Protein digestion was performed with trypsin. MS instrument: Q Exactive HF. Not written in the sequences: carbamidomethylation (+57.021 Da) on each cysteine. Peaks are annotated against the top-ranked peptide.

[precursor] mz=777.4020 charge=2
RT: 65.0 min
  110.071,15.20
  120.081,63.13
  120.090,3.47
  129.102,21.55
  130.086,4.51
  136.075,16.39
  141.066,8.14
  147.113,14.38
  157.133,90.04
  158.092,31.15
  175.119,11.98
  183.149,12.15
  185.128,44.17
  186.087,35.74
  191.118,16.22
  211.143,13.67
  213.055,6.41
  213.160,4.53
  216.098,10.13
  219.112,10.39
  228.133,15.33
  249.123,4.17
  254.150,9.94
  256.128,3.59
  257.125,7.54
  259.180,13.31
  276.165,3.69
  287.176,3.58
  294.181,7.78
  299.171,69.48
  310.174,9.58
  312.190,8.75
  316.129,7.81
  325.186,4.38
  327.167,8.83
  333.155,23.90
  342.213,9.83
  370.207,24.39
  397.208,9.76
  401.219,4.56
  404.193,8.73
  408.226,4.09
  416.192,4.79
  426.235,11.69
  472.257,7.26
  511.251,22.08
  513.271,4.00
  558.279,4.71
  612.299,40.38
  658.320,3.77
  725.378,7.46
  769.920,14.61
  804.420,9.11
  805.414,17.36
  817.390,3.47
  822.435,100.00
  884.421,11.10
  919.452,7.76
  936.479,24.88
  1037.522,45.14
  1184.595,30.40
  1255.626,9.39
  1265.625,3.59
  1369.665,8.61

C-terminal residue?
That is lysine (K).

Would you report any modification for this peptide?
No reportable modification.

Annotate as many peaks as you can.
y1+ +K 147.11 | y2+ +Y 310.17 | y3+ +S 397.21 | y4+ +N 511.25 | y5+ +T 612.30 | y6+ +L 725.38 | y7+ +P 822.44 | y8+ +N 936.48 | y9+ +T 1037.52 | y10+ +F 1184.60 | y11+ +A 1255.63 | y12+ +N 1369.67 | b2+ +AI 185.13 | b3+ +N 299.17 | b4+ +A 370.21 | y1-H2O+ 129.10 | y1-NH3+ 130.09 | y7-H2O+ 804.42 | y7-NH3+ 805.41 | y8-NH3+ 919.45 | a2+ 157.13 | a4+ 342.21 | int(NA-CO) 158.09 | int(PL-CO) 183.15 | int(NA) 186.09 | int(AF-CO) 191.12 | int(PL) 211.14 | int(TN) 216.10 | int(AF) 219.11 | int(IN) 228.13 | int(FT) 249.12 | int(PLT-H2O) 294.18 | int(PLT) 312.19 | int(NPL) 325.19 | int(NAF) 333.16 | int(TNPL) 426.24 | imm. F 120.08 | imm. Y 136.08

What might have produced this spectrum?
{"AINAFTNPLTNSYK": 0.99}

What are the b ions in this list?
b2, b3 and b4.

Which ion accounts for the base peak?
Identity of m/z 822.435: y7+ - the last 7 residues (PLTNSYK), charge 1+.

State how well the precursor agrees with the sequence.
The error is +0.6 ppm, given a calculated m/z of 777.4016.